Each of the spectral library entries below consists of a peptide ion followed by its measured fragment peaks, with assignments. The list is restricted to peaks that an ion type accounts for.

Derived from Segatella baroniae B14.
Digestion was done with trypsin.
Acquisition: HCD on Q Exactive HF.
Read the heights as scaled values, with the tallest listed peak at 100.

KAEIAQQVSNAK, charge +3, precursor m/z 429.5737
101.07:45 [Q immonium]
129.10:100 [y1-H2O]
130.09:16 [y1-NH3]
147.11:29 [y1]
200.14:14 [b2]
218.15:21 [y2]
311.17:13 [b3-H2O]
329.18:15 [b3]
332.20:15 [y3]
414.27:11 [a4]
419.22:76 [y4]
442.27:54 [b4]
485.31:15 [a5]
513.30:46 [b5]
518.29:52 [y5]
629.33:30 [y6-NH3]
641.36:23 [b6]
646.35:21 [y6]
757.39:12 [y7-NH3]
Posterior probability: 99%